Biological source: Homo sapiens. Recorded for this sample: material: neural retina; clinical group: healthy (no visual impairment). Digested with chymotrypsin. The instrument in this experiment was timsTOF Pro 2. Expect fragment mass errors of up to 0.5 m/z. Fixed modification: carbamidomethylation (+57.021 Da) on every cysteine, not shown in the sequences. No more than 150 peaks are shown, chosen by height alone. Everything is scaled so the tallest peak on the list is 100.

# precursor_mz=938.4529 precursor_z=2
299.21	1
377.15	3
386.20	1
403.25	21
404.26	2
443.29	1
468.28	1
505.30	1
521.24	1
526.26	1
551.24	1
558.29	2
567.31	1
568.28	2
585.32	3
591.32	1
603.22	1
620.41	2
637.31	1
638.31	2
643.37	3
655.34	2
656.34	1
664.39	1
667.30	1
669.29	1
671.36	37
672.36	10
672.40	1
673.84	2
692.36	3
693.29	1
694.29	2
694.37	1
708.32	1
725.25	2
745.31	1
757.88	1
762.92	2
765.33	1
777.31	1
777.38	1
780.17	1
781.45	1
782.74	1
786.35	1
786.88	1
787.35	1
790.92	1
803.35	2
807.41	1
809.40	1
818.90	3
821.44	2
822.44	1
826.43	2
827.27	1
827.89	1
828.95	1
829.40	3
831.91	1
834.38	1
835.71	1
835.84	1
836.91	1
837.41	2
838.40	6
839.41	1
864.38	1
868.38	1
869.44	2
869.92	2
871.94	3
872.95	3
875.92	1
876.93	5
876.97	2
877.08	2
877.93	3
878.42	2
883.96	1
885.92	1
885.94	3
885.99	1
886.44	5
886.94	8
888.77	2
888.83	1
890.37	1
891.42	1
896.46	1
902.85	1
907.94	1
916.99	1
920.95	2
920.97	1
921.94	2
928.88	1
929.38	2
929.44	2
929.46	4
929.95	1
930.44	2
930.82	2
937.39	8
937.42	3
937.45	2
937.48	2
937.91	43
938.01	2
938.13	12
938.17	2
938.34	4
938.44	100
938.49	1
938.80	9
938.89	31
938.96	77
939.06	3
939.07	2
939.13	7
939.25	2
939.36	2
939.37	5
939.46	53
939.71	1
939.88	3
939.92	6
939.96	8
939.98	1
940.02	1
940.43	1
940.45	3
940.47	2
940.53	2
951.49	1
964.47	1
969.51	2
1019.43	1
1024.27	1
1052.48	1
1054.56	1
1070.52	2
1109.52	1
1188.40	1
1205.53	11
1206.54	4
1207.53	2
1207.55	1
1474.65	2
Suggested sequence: NKNSNIPGSSANTSTPTVS
How sure: 99%
Modifications: none
Precursor error: -3.1 ppm
Cleavages seen: 7 of 18
From protein: Heterogeneous nuclear ribonucleoprotein U-like protein 1 (HNRNPUL1, Q9BUJ2)
Residues: 730-748
Taxon: Homo sapiens
Cleavage: one end was not made by the enzyme
Stretches of unproven order: N1-N5, P7-S9, S10-A11, S14-T15, P16-S19
Fragment matches:
m/z 403.25: y4
m/z 404.26: y4 isotope
m/z 558.29: b5
m/z 591.32: y6
m/z 671.36: b6
m/z 672.36: b6 isotope
m/z 692.36: y7
m/z 693.29: y7 isotope
m/z 807.41: b8-H2O
m/z 929.46: p-H2O(2+)
m/z 964.47: y10
m/z 1052.48: b11-H2O
m/z 1070.52: b11
m/z 1205.53: y13
m/z 1206.54: y13 isotope